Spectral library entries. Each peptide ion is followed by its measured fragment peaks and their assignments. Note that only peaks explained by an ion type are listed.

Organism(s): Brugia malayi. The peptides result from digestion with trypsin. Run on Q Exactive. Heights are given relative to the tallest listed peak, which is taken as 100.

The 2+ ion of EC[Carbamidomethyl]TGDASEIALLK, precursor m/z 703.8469
102.055;95 a1, 129.102;100 y1-18, 130.086;51 y1-17, 133.043;22 imm(C(cam)), 147.113;95 y1, 244.092;18 internal GDA
256.093;18 internal TGD-18, 260.196;45 y2, 262.085;20 a2, 270.108;24 internal ASE-18, 272.070;64 b2-18, 274.103;43 internal TGD
288.117;17 internal ASE, 290.080;57 b2, 312.154;19 internal SEI-18, 314.171;27 internal EIA, 330.165;35 internal SEI, 345.140;30 internal TGDA
373.117;19 b3-18, 373.280;32 y3, 401.203;22 internal ASEI, 444.318;34 y4, 545.164;29 b5-18, 557.399;24 y5
616.200;29 b6-18, 686.444;26 y6, 773.472;57 y7, 844.510;76 y8, 959.536;37 y9, 1016.561;63 y10
1117.612;94 y11
Posterior probability: 99%

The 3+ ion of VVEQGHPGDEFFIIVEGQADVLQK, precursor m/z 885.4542
101.071;10 imm(Q), 102.055;5 imm(E), 110.071;18 imm(H), 120.081;100 imm(F), 129.102;12 y1-18, 130.086;9 y1-17
147.112;18 y1, 171.149;20 a2, 185.164;16 internal IV-28, 186.087;17 internal QG, 187.107;4 internal DV-28, 199.143;12 b2
199.180;6 internal II-28, 201.123;9 internal VE-28, 213.159;13 internal IV, 215.102;4 internal DV, 227.175;5 internal II, 229.117;14 internal VE
233.164;4 internal FI-28, 242.149;10 internal LQ, 257.124;4 internal GQA, 257.160;13 y2-18, 258.144;24 y2-17, 261.159;3 internal FI
270.108;9 internal PGD, 275.170;17 y2, 286.139;12 internal VEG, 297.118;19 internal EQG-18, 315.129;11 internal EQG, 328.185;5 b3
342.201;4 internal IVE, 372.150;6 internal GQAD, 388.254;25 y3, 399.149;7 internal PGDE, 399.222;4 internal IVEG, 414.197;5 internal VEQG
452.187;4 internal EQGH, 487.322;12 y4, 543.791;4 y10^2+, 546.217;4 internal PGDEF, 598.271;6 b11^2+, 600.332;3 y11^2+
602.349;14 y5, 622.329;17 a6, 650.323;21 b6, 671.804;22 b12^2+, 673.385;14 y6, 693.285;4 internal PGDEFF
728.346;30 b13^2+, 784.888;20 b14^2+, 801.443;9 y7, 834.422;7 b15^2+, 858.464;54 y8, 898.944;3 b16^2+
919.423;7 b9, 969.498;5 y9-18, 987.507;37 y9, 1048.466;12 b10, 1086.575;29 y10, 1167.539;5 a11
1195.534;22 b11, 1199.660;13 y11, 1314.608;6 a12, 1342.602;30 b12, 1455.686;23 b13, 1568.770;8 b14
Posterior probability: 99%

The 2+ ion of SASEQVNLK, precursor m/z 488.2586
101.071;20 imm(Q), 102.055;6 imm(E), 129.102;13 y1-18, 130.086;12 y1-17, 131.081;100 a2, 141.066;2 b2-18
147.112;18 y1, 159.076;38 b2, 189.086;17 internal SE-28, 199.071;4 internal SE-18, 200.139;8 internal QV-28, 214.118;6 internal VN
217.081;16 internal SE, 228.097;3 b3-18, 228.134;6 internal QV, 240.097;6 internal EQ-18, 242.185;1 y2-18, 246.108;3 b3
258.108;6 internal EQ, 260.196;11 y2, 327.129;3 internal SEQ-18, 327.201;1 internal VNL, 339.165;2 internal EQV-18, 342.176;2 internal QVN
345.139;12 internal SEQ, 357.138;2 b4-18, 357.176;2 internal EQV, 357.211;6 y3-17, 374.239;16 y3, 400.218;5 y7-18^2+
409.224;6 y7^2+, 444.207;4 internal SEQV, 444.740;2 y8^2+, 473.307;13 y4, 479.253;6 parent-18^2+, 584.337;5 y5-17
601.365;12 y5, 602.276;1 b6, 712.396;3 y6-18, 730.407;8 y6, 799.429;2 y7-18, 817.438;28 y7
Posterior probability: 99%